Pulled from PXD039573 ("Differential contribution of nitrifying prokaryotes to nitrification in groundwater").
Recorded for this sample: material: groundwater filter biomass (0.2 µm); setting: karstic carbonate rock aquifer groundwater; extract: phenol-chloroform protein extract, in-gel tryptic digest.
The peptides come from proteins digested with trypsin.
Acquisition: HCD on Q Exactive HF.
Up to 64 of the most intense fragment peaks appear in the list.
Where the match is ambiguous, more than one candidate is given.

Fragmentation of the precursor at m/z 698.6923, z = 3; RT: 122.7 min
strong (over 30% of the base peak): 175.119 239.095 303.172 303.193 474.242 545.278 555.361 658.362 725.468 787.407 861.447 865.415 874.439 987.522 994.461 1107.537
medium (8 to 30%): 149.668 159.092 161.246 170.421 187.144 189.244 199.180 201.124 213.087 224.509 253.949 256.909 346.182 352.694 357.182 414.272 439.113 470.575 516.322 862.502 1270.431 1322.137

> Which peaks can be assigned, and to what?
y1 = 175.119, a2 = 187.144, internal IS = 201.124, y3 = 346.182, y4 = 474.242, y5 = 545.278, y6 = 658.362, y7 = 787.407, b7 = 865.415, y8 = 874.439, y9 = 987.522, b8 = 994.461, b9 = 1107.537

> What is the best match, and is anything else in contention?
1. TIQM[Oxidation]FLDEIISELAQGNR, probability 99%

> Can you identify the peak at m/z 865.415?
m/z 865.415 is due to b7, that is, the first 7 residues (TIQMFLD), charge 1+.

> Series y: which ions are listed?
y1, y3, y4, y5, y6, y7, y8 and y9.